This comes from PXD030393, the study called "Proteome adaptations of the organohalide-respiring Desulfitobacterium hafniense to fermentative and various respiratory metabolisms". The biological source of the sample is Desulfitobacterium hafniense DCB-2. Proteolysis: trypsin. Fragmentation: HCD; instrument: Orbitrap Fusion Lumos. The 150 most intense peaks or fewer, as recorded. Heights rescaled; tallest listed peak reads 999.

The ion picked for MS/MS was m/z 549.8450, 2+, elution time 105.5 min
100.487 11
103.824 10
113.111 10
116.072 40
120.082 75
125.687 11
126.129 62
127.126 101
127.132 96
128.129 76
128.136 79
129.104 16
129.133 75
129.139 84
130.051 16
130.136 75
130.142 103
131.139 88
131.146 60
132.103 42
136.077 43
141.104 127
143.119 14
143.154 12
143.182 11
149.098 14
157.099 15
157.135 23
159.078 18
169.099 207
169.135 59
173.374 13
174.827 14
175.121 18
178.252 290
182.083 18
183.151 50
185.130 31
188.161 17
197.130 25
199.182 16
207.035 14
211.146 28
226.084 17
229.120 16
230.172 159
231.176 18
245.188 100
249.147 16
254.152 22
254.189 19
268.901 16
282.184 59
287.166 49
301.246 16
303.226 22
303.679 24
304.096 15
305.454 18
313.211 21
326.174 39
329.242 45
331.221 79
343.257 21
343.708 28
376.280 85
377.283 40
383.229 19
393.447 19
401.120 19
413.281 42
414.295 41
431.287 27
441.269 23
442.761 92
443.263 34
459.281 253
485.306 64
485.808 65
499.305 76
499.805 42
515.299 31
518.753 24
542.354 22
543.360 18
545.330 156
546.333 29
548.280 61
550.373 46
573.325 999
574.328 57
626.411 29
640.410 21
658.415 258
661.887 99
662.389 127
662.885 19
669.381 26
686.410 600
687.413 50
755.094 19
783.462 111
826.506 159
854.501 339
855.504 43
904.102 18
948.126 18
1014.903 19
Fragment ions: reporter ion = 126.129; reporter ion = 127.126; reporter ion = 127.132; reporter ion = 128.129; reporter ion = 128.136; reporter ion = 129.133; reporter ion = 129.139; reporter ion = 130.136; reporter ion = 130.142; reporter ion = 131.139; reporter ion = 131.146; y1 = 132.103; internal-PA-CO = 141.104; internal-AL-CO = 157.135; internal-PA = 169.099; internal-LP-CO = 183.151; internal-AL = 185.130; internal-LP = 211.146; cleaved tag = 230.172; cleaved tag isotope = 231.176; y2 = 245.188; internal-LPA = 282.184; a1 = 303.226; b1 = 331.221; y4 = 413.281; a2 = 431.287; b2-H2O = 441.269; b2 = 459.281; a3 = 545.330; a3 isotope = 546.333; b3 = 573.325; b3 isotope = 574.328; y6 = 640.410; a4 = 658.415; b4-NH3 = 669.381; b4 = 686.410; b4 isotope = 687.413; b5 = 783.462; a6 = 826.506; b6 = 854.501; b6 isotope = 855.504
Putative IDs: {"[TMT6plex]-TQNLPALL": "99%"}
Modifications: a TMT 6/10/11-plex tag on the N-terminus
Chemical formula: C47[13C]4H88N11[15N]O14
Cleavages seen: 7 of 7
Protein: Type I-B CRISPR-associated protein Cas8b/Csh1 (Dhaf_3939, B8FSG5)
Termini: one end was not made by the enzyme
Order taken from the database: none